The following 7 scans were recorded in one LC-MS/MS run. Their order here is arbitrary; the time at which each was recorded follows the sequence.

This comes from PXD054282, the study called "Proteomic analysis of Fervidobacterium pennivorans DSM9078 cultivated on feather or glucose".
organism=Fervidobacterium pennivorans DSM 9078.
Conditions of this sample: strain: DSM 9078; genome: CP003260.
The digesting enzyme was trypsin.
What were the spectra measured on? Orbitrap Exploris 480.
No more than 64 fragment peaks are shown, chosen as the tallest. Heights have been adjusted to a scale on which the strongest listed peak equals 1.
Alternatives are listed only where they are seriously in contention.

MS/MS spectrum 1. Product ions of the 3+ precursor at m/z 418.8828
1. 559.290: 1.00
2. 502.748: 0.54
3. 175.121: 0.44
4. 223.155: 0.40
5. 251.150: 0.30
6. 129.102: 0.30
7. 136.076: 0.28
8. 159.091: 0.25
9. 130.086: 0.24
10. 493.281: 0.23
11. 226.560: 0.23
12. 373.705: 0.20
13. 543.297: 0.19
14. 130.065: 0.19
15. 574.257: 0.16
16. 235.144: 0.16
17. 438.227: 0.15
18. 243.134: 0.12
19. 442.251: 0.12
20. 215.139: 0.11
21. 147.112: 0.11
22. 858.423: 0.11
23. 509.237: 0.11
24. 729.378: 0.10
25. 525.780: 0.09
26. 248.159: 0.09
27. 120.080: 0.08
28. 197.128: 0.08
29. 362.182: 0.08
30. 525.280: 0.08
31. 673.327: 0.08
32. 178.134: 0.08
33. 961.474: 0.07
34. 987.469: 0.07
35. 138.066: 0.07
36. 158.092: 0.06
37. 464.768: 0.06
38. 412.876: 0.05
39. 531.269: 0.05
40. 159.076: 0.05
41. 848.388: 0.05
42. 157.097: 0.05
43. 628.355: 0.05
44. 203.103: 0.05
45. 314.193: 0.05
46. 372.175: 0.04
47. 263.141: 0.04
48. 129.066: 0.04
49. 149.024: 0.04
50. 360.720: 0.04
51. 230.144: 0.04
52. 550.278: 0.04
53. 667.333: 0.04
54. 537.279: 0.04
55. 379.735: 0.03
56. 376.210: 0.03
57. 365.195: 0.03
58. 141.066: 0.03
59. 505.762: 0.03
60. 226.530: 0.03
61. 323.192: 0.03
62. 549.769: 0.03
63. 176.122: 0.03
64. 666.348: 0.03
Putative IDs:
- HLEEWTQRR	very strong, 99%
Annotation: {"158.092": "y(1)-NH3+", "159.091": "imm(W)", "175.121": "y(1)+", "215.139": "int(LE-CO)", "223.155": "a(2)+", "230.144": "y(3)++", "243.134": "int(LE)", "251.150": "b(2)+", "314.193": "y(2)-NH3+", "362.182": "b(3)-H2O+", "365.195": "y(5)-NH3++", "372.175": "int(LEE)", "373.705": "y(5)++", "412.876": "prec-H2O+++", "438.227": "y(6)++", "442.251": "y(3)-NH3+", "502.748": "y(7)++", "509.237": "b(4)+", "543.297": "y(4)-NH3+", "559.290": "y(8)++", "729.378": "y(5)-NH3+", "858.423": "y(6)-NH3+", "987.469": "y(7)-NH3+"}
Retention time: 19.4 min

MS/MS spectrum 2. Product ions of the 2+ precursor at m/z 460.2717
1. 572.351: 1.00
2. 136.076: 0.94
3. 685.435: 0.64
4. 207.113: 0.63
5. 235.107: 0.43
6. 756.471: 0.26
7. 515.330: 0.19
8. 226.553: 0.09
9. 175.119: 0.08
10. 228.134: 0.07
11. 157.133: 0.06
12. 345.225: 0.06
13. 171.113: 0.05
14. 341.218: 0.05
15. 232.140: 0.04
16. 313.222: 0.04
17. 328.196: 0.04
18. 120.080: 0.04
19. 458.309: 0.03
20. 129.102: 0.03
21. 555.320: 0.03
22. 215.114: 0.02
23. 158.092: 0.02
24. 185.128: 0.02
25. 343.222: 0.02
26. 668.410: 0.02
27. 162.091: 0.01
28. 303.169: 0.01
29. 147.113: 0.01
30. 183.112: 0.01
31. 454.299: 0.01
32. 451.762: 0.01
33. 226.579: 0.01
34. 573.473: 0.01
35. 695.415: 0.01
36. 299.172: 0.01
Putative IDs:
- YAIGGLLGR	very strong, 99%
Annotation: {"136.076": "imm(Y)", "157.133": "int(AI-CO)", "158.092": "y(1)-NH3+", "171.113": "int(IG)", "175.119": "y(1)+", "185.128": "int(AI)", "207.113": "a(2)+", "215.114": "y(2)-NH3+", "228.134": "int(IGG)", "232.140": "y(2)+", "235.107": "b(2)+", "299.172": "int(AIGG)", "328.196": "y(3)-NH3+", "341.218": "int(IGGL)", "343.222": "y(7)++", "345.225": "y(3)+", "451.762": "prec-NH3++", "458.309": "y(4)+", "515.330": "y(5)+", "555.320": "y(6)-NH3+", "572.351": "y(6)+", "668.410": "y(7)-NH3+", "685.435": "y(7)+", "756.471": "y(8)+"}
Retention time: 64.0 min

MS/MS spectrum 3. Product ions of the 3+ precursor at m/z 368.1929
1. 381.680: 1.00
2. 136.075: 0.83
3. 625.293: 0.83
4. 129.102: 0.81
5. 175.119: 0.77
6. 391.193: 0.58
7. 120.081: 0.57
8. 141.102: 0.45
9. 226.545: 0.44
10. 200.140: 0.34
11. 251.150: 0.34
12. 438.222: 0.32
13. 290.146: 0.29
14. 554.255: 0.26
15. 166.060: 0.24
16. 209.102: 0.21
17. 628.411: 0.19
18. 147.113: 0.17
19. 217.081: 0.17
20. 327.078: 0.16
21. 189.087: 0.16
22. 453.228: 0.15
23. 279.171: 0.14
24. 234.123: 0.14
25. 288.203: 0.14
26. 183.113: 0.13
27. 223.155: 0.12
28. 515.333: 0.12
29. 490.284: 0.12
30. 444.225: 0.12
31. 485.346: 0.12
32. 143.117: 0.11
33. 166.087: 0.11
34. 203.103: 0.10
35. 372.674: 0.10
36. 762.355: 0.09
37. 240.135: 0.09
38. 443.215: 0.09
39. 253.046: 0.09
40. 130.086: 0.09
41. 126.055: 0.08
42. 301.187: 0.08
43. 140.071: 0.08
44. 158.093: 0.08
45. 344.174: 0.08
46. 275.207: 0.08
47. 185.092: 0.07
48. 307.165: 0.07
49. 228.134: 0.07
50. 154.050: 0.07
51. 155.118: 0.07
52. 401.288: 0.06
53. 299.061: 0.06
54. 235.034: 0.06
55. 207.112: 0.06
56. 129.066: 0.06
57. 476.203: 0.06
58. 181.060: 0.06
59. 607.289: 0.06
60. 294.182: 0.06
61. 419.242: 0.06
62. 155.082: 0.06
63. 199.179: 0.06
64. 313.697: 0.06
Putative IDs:
- NLIHAYTDR	very strong, 99%
Annotation: {"136.075": "imm(Y)", "158.093": "y(1)-NH3+", "175.119": "y(1)+", "189.087": "int(TD-CO)", "200.140": "a(2)+", "209.102": "int(HA)", "217.081": "int(TD)", "223.155": "int(IH-CO)", "228.134": "b(2)+", "251.150": "int(IH)", "290.146": "y(2)+", "372.674": "y(6)-H2O++", "381.680": "y(6)++", "391.193": "y(3)+", "438.222": "y(7)++", "554.255": "y(4)+", "607.289": "y(5)-H2O+", "625.293": "y(5)+", "762.355": "y(6)+"}
Retention time: 30.0 min

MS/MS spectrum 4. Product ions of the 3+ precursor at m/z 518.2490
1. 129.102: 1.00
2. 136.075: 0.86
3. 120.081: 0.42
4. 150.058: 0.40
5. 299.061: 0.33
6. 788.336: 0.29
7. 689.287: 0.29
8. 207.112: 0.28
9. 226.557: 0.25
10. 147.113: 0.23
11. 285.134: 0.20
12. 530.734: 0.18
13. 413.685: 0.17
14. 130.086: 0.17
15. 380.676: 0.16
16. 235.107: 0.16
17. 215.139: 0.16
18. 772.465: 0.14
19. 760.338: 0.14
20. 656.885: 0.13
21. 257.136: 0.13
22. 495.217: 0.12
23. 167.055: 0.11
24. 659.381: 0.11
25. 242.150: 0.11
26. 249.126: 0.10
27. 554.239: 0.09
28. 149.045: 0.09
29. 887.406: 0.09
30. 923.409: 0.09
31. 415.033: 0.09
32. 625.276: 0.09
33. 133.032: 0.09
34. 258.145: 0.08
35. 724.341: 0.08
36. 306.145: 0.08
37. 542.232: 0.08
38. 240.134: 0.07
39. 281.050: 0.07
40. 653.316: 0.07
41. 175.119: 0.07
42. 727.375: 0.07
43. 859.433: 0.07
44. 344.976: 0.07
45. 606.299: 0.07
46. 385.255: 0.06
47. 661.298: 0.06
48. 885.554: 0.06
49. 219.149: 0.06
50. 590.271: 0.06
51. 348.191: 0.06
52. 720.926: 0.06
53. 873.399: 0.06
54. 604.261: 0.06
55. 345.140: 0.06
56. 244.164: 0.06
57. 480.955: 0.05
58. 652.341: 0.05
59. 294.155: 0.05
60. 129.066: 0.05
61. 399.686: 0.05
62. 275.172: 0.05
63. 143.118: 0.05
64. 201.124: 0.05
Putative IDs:
- HFGAEFHYAFAQK	very strong, 99%
Annotation: {"120.081": "imm(F)", "129.102": "y(1)-H2O+", "130.086": "y(1)-NH3+", "136.075": "imm(Y)", "147.113": "y(1)+", "257.136": "a(2)+", "258.145": "y(2)-NH3+", "275.172": "y(2)+", "285.134": "b(2)+", "413.685": "b(7)++", "495.217": "b(8)++", "530.734": "b(9)++", "542.232": "b(5)+", "606.299": "y(10)++", "727.375": "y(6)+"}
Retention time: 47.5 min

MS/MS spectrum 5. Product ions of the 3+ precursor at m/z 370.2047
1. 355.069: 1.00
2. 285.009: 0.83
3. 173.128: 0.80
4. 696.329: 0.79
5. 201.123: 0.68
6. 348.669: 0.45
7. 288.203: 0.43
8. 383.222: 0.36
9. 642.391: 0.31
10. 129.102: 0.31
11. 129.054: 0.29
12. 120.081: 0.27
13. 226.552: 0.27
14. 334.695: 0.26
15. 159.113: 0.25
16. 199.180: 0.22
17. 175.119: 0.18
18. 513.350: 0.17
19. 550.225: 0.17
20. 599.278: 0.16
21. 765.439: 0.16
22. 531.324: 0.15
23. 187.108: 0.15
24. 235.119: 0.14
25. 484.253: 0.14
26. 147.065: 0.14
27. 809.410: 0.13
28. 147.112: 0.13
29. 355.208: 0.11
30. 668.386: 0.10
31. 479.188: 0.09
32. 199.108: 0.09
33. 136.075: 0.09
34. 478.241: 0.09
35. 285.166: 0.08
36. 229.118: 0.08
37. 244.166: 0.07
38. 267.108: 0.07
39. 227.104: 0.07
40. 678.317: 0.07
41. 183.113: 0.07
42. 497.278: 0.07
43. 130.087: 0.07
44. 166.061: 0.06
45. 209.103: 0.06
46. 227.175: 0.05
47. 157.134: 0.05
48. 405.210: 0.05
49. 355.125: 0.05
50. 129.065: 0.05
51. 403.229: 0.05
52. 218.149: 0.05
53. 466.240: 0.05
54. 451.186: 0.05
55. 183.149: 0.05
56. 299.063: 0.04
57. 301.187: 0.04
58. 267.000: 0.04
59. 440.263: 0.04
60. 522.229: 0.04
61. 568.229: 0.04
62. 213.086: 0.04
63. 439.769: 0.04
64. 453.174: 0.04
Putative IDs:
- VSILPDEHAK	very strong, 99%
Annotation: {"129.102": "y(1)-H2O+", "130.087": "y(1)-NH3+", "147.112": "y(1)+", "159.113": "a(2)+", "187.108": "b(2)+", "201.123": "y(2)-NH3+", "218.149": "y(2)+", "348.669": "y(6)++", "355.208": "y(3)+", "405.210": "y(7)++", "453.174": "int(DEHA)", "466.240": "y(4)-H2O+", "479.188": "int(PDEH)", "484.253": "y(4)+", "550.225": "int(PDEHA)", "599.278": "y(5)+", "678.317": "y(6)-H2O+", "696.329": "y(6)+", "809.410": "y(7)+"}
Retention time: 31.8 min

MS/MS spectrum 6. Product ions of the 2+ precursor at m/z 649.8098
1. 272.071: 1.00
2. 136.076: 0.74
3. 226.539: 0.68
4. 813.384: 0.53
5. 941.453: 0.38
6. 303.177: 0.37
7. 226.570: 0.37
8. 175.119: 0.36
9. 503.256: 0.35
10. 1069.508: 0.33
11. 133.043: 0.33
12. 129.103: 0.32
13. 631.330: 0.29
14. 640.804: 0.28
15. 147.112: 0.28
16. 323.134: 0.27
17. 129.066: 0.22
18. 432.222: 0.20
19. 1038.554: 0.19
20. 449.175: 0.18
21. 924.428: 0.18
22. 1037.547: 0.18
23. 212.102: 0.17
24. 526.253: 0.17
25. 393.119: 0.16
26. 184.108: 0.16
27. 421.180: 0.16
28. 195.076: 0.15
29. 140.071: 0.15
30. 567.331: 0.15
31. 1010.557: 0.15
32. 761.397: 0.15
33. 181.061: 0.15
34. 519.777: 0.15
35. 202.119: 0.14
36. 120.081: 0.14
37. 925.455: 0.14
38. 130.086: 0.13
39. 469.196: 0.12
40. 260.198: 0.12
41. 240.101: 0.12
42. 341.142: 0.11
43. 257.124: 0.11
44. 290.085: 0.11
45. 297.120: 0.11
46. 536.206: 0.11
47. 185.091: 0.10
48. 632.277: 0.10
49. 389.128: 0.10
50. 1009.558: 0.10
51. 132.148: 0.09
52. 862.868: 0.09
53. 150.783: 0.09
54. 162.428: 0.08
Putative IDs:
- QTQQYFAEQR	very strong, 99%
Annotation: {"120.081": "imm(F)", "136.076": "imm(Y)", "175.119": "y(1)+", "202.119": "a(2)+", "212.102": "b(2)-H2O+", "303.177": "y(2)+", "341.142": "b(3)-NH3+", "432.222": "y(3)+", "469.196": "b(4)-NH3+", "503.256": "y(4)+", "526.253": "y(8)-H2O++", "632.277": "b(5)-NH3+", "640.804": "prec-H2O++", "813.384": "y(6)+", "924.428": "y(7)-NH3+", "941.453": "y(7)+", "1069.508": "y(8)+"}
Retention time: 28.4 min

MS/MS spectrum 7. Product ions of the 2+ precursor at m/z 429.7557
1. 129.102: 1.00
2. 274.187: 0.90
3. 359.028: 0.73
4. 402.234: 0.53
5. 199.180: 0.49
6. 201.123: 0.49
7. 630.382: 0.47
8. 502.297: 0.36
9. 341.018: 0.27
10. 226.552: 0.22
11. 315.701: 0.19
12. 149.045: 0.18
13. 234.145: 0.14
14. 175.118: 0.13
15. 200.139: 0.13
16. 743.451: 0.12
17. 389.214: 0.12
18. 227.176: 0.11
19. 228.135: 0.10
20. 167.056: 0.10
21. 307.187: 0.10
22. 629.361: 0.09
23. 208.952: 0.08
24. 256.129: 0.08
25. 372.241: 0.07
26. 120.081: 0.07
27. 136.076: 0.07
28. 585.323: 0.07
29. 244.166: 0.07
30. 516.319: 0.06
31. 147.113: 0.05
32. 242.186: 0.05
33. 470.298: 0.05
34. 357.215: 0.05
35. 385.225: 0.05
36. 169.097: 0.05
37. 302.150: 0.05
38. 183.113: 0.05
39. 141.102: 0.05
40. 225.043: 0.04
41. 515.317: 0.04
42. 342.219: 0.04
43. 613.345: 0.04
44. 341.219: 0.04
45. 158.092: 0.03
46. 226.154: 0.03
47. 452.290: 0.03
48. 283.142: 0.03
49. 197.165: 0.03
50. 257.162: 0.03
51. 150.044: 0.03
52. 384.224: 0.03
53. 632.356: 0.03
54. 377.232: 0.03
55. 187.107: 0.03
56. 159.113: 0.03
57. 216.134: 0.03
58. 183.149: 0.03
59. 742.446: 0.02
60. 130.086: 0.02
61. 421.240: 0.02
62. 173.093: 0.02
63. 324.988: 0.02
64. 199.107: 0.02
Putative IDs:
- DLKLDVR	very strong, 99%
Annotation: {"158.092": "y(1)-NH3+", "175.118": "y(1)+", "201.123": "a(2)+", "257.162": "y(2)-NH3+", "274.187": "y(2)+", "307.187": "y(5)-NH3++", "315.701": "y(5)++", "357.215": "b(3)+", "372.241": "y(6)++", "389.214": "y(3)+", "421.240": "prec-NH3++", "452.290": "b(4)-H2O+", "470.298": "b(4)+", "502.297": "y(4)+", "585.323": "b(5)+"}
Likely also present: IINIPASK [z=2] - y(1)+ 147.113, b(2)+ 227.176, y(2)+ 234.145, b(3)+ 341.219, y(4)+ 402.234, y(5)+ 515.317, y(6)+ 629.361, y(7)+ 742.446
Retention time: 36.3 min